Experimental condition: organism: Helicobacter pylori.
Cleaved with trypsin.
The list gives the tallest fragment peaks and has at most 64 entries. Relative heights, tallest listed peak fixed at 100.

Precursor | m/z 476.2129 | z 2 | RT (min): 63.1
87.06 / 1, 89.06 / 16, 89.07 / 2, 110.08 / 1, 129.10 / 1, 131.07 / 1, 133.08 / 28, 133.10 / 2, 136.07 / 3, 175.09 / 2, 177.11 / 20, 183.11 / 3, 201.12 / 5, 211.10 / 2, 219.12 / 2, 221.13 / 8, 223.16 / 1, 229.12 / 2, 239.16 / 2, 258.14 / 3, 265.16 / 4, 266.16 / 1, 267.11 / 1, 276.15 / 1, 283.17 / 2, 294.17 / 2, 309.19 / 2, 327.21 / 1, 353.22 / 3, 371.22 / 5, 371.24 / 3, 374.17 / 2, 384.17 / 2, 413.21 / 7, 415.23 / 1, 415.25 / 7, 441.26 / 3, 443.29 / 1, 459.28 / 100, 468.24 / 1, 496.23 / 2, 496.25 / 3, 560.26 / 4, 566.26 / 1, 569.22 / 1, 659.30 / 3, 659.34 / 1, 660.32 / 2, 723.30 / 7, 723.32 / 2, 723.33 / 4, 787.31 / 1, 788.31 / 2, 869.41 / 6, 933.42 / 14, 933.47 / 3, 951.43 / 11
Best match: EVYM[+15.9949]HEK [highly likely]
Modified residues: oxidation on M4 | Precursor mass error: -5.8 ppm | Explained intensity: 10% | Bond coverage: 4 of 6 | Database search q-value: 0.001 | From protein: Transcriptional regulatory protein ArsR (arsR, O24973) | Protein positions: 142-148 | Taxon: Helicobacter pylori | Precursor neutral mass: 950.411 Da | Stretches of unproven order: E1-V2, E6-K7
Annotation: 211.10: b2-H2O; 229.12: b2; 258.14: y2-H2O; 276.15: y2; 374.17: b3-H2O; 413.21: y3; 496.25: y4-CH4SO; 560.26: y4; 723.30: y5; 787.31: b6-H2O